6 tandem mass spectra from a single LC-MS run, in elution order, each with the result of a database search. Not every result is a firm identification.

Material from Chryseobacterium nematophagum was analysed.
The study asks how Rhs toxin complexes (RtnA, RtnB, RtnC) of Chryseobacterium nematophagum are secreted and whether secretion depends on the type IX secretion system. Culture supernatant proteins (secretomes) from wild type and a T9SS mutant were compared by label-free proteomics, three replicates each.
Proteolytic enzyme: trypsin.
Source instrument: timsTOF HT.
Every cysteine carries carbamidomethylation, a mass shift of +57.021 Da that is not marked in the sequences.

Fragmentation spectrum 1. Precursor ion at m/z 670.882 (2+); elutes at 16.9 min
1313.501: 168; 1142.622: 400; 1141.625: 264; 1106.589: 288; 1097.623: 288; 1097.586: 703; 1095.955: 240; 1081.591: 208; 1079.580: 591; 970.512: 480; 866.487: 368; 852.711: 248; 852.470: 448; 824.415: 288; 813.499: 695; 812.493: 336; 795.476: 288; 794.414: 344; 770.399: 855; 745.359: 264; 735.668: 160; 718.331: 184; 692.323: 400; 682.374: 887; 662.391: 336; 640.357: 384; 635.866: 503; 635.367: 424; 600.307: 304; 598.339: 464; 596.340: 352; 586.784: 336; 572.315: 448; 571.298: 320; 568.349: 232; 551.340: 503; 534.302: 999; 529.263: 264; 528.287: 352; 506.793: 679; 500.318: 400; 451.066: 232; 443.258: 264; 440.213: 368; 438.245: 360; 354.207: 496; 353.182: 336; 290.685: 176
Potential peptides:
- AKEAELQAKQPK | 0.99
Peak labels:
1313.501: 168 = unassigned; 1142.622: 400 = unassigned; 1141.625: 264 = y10; 1106.589: 288 = unassigned; 1097.623: 288 = unassigned; 1097.586: 703 = b10; 1095.955: 240 = unassigned; 1081.591: 208 = unassigned; 1079.580: 591 = b10-H2O; 970.512: 480 = unassigned; 866.487: 368 = unassigned; 852.711: 248 = unassigned; 852.470: 448 = unassigned; 824.415: 288 = b8-NH3; 813.499: 695 = unassigned; 812.493: 336 = y7; 795.476: 288 = y7-NH3; 794.414: 344 = unassigned; 770.399: 855 = b7; 745.359: 264 = unassigned; 735.668: 160 = unassigned; 718.331: 184 = unassigned; 692.323: 400 = unassigned; 682.374: 887 = unassigned; 662.391: 336 = unassigned; 640.357: 384 = unassigned; 635.866: 503 = y11(2+) isotope; 635.367: 424 = y11(2+); 600.307: 304 = unassigned; 598.339: 464 = unassigned; 596.340: 352 = unassigned; 586.784: 336 = unassigned; 572.315: 448 = unassigned; 571.298: 320 = unassigned; 568.349: 232 = unassigned; 551.340: 503 = unassigned; 534.302: 999 = unassigned; 529.263: 264 = b5; 528.287: 352 = unassigned; 506.793: 679 = y9(2+); 500.318: 400 = y4; 451.066: 232 = unassigned; 443.258: 264 = unassigned; 440.213: 368 = unassigned; 438.245: 360 = unassigned; 354.207: 496 = unassigned; 353.182: 336 = unassigned; 290.685: 176 = unassigned

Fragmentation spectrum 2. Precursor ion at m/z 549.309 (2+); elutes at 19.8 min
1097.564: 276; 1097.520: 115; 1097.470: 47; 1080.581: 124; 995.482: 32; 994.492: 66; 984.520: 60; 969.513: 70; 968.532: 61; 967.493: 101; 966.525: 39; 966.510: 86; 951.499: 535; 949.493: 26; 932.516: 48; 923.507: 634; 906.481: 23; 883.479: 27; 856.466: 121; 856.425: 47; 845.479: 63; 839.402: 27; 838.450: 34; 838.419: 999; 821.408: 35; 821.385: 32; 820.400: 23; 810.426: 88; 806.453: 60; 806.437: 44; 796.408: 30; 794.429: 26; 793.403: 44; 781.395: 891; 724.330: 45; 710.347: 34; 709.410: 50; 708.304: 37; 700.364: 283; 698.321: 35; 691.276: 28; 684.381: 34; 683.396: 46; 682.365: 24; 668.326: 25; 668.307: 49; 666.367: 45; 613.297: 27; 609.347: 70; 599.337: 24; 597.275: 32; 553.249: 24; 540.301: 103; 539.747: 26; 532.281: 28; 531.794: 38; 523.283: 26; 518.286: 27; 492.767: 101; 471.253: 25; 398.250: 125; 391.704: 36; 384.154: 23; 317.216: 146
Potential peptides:
- IQRPNGDGLK | 0.99
Peak labels:
1097.564: 276 = unassigned; 1097.520: 115 = unassigned; 1097.470: 47 = unassigned; 1080.581: 124 = unassigned; 995.482: 32 = unassigned; 994.492: 66 = unassigned; 984.520: 60 = y9; 969.513: 70 = unassigned; 968.532: 61 = unassigned; 967.493: 101 = y9-NH3; 966.525: 39 = unassigned; 966.510: 86 = y9-H2O; 951.499: 535 = b9; 949.493: 26 = unassigned; 932.516: 48 = unassigned; 923.507: 634 = a9; 906.481: 23 = unassigned; 883.479: 27 = unassigned; 856.466: 121 = y8; 856.425: 47 = unassigned; 845.479: 63 = unassigned; 839.402: 27 = unassigned; 838.450: 34 = y8-H2O; 838.419: 999 = b8; 821.408: 35 = unassigned; 821.385: 32 = b8-NH3; 820.400: 23 = b8-H2O; 810.426: 88 = a8; 806.453: 60 = unassigned; 806.437: 44 = unassigned; 796.408: 30 = unassigned; 794.429: 26 = unassigned; 793.403: 44 = unassigned; 781.395: 891 = b7; 724.330: 45 = unassigned; 710.347: 34 = unassigned; 709.410: 50 = unassigned; 708.304: 37 = unassigned; 700.364: 283 = y7; 698.321: 35 = unassigned; 691.276: 28 = unassigned; 684.381: 34 = unassigned; 683.396: 46 = unassigned; 682.365: 24 = unassigned; 668.326: 25 = unassigned; 668.307: 49 = unassigned; 666.367: 45 = b6; 613.297: 27 = unassigned; 609.347: 70 = b5; 599.337: 24 = unassigned; 597.275: 32 = unassigned; 553.249: 24 = unassigned; 540.301: 103 = p-H2O(2+); 539.747: 26 = unassigned; 532.281: 28 = unassigned; 531.794: 38 = unassigned; 523.283: 26 = unassigned; 518.286: 27 = unassigned; 492.767: 101 = y9(2+); 471.253: 25 = y5-H2O; 398.250: 125 = b3; 391.704: 36 = unassigned; 384.154: 23 = internal PNGD; 317.216: 146 = y3

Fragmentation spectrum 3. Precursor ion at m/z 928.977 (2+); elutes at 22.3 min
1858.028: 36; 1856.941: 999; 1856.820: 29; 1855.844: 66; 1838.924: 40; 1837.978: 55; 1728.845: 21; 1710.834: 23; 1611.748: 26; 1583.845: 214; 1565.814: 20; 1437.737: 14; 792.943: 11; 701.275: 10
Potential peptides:
- GTDPNTDAEITRKPDVK | 0.90
Peak labels:
1858.028: 36 = unassigned; 1856.941: 999 = p; 1856.820: 29 = unassigned; 1855.844: 66 = unassigned; 1838.924: 40 = unassigned; 1837.978: 55 = unassigned; 1728.845: 21 = unassigned; 1710.834: 23 = b16; 1611.748: 26 = b15; 1583.845: 214 = y14; 1565.814: 20 = y14-H2O; 1437.737: 14 = unassigned; 792.943: 11 = unassigned; 701.275: 10 = b7

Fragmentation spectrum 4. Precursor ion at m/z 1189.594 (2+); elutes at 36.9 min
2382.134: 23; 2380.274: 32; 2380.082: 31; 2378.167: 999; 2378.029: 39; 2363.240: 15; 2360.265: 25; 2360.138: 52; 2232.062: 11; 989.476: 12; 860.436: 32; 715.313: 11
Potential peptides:
- VLQDSGDADLYIVEPNVHEHK | 0.60
- something else | 0.40
Peak labels:
2382.134: 23 = unassigned; 2380.274: 32 = unassigned; 2380.082: 31 = unassigned; 2378.167: 999 = p; 2378.029: 39 = unassigned; 2363.240: 15 = unassigned; 2360.265: 25 = unassigned; 2360.138: 52 = unassigned; 2232.062: 11 = b20; 989.476: 12 = y8; 860.436: 32 = y7; 715.313: 11 = b7

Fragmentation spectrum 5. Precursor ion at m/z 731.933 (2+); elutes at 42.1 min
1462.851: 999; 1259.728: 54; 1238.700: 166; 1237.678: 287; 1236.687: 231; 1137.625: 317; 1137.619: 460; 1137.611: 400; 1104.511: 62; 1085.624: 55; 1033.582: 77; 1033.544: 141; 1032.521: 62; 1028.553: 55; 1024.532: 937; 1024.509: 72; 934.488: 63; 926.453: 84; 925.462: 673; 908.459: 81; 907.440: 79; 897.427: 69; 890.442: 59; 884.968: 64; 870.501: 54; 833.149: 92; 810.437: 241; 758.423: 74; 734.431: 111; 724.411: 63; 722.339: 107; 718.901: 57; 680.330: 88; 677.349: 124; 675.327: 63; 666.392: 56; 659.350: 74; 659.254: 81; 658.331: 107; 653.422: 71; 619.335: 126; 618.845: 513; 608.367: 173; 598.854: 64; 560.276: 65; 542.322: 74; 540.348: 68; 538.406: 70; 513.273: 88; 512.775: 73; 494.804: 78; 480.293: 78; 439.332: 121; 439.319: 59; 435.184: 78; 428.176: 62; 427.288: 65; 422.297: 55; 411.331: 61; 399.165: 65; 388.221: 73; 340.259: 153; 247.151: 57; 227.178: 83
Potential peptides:
- LLVIVDSDKLYGK | 0.99
Peak labels:
1462.851: 999 = p; 1259.728: 54 = b11; 1238.700: 166 = unassigned; 1237.678: 287 = unassigned; 1236.687: 231 = y11; 1137.625: 317 = unassigned; 1137.619: 460 = y10; 1137.611: 400 = unassigned; 1104.511: 62 = unassigned; 1085.624: 55 = unassigned; 1033.582: 77 = unassigned; 1033.544: 141 = unassigned; 1032.521: 62 = unassigned; 1028.553: 55 = unassigned; 1024.532: 937 = y9; 1024.509: 72 = unassigned; 934.488: 63 = unassigned; 926.453: 84 = unassigned; 925.462: 673 = y8; 908.459: 81 = unassigned; 907.440: 79 = y8-H2O; 897.427: 69 = unassigned; 890.442: 59 = unassigned; 884.968: 64 = unassigned; 870.501: 54 = unassigned; 833.149: 92 = unassigned; 810.437: 241 = y7; 758.423: 74 = unassigned; 734.431: 111 = unassigned; 724.411: 63 = unassigned; 722.339: 107 = unassigned; 718.901: 57 = unassigned; 680.330: 88 = unassigned; 677.349: 124 = unassigned; 675.327: 63 = unassigned; 666.392: 56 = y12-H2O(2+); 659.350: 74 = unassigned; 659.254: 81 = unassigned; 658.331: 107 = unassigned; 653.422: 71 = b6; 619.335: 126 = unassigned; 618.845: 513 = y11(2+); 608.367: 173 = y5; 598.854: 64 = unassigned; 560.276: 65 = unassigned; 542.322: 74 = unassigned; 540.348: 68 = unassigned; 538.406: 70 = b5; 513.273: 88 = y9(2+) isotope; 512.775: 73 = y9(2+); 494.804: 78 = unassigned; 480.293: 78 = unassigned; 439.332: 121 = b4; 439.319: 59 = unassigned; 435.184: 78 = unassigned; 428.176: 62 = unassigned; 427.288: 65 = unassigned; 422.297: 55 = unassigned; 411.331: 61 = a4; 399.165: 65 = unassigned; 388.221: 73 = unassigned; 340.259: 153 = unassigned; 247.151: 57 = unassigned; 227.178: 83 = b2

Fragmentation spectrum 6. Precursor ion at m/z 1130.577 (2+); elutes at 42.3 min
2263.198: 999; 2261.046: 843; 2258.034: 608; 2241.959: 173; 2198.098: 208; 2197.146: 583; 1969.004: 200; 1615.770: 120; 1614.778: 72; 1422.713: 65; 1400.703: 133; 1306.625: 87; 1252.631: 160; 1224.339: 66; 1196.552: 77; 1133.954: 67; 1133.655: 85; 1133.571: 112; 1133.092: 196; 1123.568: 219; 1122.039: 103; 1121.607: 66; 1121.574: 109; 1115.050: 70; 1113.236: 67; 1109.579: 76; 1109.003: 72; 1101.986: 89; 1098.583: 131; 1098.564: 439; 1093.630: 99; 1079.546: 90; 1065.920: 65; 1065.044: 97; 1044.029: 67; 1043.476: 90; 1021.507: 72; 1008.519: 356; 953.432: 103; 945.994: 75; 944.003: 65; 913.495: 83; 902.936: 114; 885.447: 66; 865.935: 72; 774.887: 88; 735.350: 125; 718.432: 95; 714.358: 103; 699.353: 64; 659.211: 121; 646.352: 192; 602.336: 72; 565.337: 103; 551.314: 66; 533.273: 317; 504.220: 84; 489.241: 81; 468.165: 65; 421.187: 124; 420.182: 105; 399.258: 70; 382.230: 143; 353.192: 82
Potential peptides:
- YQQLLSQFPDEKAM(+15.99)LAAYK | 0.90
Peak labels:
2263.198: 999 = unassigned; 2261.046: 843 = unassigned; 2258.034: 608 = unassigned; 2241.959: 173 = unassigned; 2198.098: 208 = unassigned; 2197.146: 583 = unassigned; 1969.004: 200 = y17; 1615.770: 120 = y14 isotope; 1614.778: 72 = y14; 1422.713: 65 = unassigned; 1400.703: 133 = unassigned; 1306.625: 87 = unassigned; 1252.631: 160 = y11; 1224.339: 66 = unassigned; 1196.552: 77 = unassigned; 1133.954: 67 = unassigned; 1133.655: 85 = unassigned; 1133.571: 112 = unassigned; 1133.092: 196 = unassigned; 1123.568: 219 = unassigned; 1122.039: 103 = p-NH3(2+); 1121.607: 66 = unassigned; 1121.574: 109 = p-H2O(2+); 1115.050: 70 = unassigned; 1113.236: 67 = unassigned; 1109.579: 76 = unassigned; 1109.003: 72 = unassigned; 1101.986: 89 = unassigned; 1098.583: 131 = unassigned; 1098.564: 439 = p-CH4SO(2+); 1093.630: 99 = unassigned; 1079.546: 90 = unassigned; 1065.920: 65 = unassigned; 1065.044: 97 = unassigned; 1044.029: 67 = unassigned; 1043.476: 90 = unassigned; 1021.507: 72 = unassigned; 1008.519: 356 = b8; 953.432: 103 = unassigned; 945.994: 75 = unassigned; 944.003: 65 = unassigned; 913.495: 83 = unassigned; 902.936: 114 = unassigned; 885.447: 66 = unassigned; 865.935: 72 = unassigned; 774.887: 88 = b13(2+); 735.350: 125 = unassigned; 718.432: 95 = unassigned; 714.358: 103 = unassigned; 699.353: 64 = unassigned; 659.211: 121 = unassigned; 646.352: 192 = b5; 602.336: 72 = unassigned; 565.337: 103 = y5; 551.314: 66 = unassigned; 533.273: 317 = b4; 504.220: 84 = unassigned; 489.241: 81 = unassigned; 468.165: 65 = unassigned; 421.187: 124 = unassigned; 420.182: 105 = b3; 399.258: 70 = unassigned; 382.230: 143 = unassigned; 353.192: 82 = unassigned